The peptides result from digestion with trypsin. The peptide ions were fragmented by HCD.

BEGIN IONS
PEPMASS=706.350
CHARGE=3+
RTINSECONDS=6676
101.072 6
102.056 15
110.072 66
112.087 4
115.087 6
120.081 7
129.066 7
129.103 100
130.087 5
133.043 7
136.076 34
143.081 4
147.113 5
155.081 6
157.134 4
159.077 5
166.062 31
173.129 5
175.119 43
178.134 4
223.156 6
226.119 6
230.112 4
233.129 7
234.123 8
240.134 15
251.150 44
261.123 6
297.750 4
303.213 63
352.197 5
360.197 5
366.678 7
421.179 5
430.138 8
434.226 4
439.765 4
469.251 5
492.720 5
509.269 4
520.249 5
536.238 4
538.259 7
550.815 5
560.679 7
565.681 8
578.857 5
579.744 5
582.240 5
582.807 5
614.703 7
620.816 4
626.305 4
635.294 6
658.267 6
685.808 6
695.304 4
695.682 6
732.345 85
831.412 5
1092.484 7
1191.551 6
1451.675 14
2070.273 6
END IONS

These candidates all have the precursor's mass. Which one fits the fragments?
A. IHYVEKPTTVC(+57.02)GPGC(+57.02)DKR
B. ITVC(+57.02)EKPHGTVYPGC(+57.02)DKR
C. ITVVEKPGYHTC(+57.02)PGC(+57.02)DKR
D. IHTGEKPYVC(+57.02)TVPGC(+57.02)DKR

Answer D: IHTGEKPYVC(+57.02)TVPGC(+57.02)DKR. Matched fragment ions of the b and y series: 6 for A, 5 for B, 5 for C and 12 for D.

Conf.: confident, 99%
Fragment assignments: 102.06 [E immonium] | 110.07 [H immonium] | 112.09 [R-NH3 immonium] | 133.04 [C(cam) immonium] | 136.08 [Y immonium] | 155.08 [internal-PG] | 159.08 [internal-TG] | 175.12 [y1+] | 223.16 [a2+] | 233.13 [internal-PY-CO] | 251.15 [b2+] | 261.12 [internal-PY] | 303.21 [y2+] | 352.20 [b3+] | 366.68 [y6++] | 430.14 [internal-PGC(+57.02)D] | 520.25 [b5-H2O+] | 538.26 [b5+] | 635.29 [y5+] | 732.35 [y6+] | 831.41 [y7+] | 1092.48 [y9+] | 1191.55 [y10+] | 1451.68 [y12+]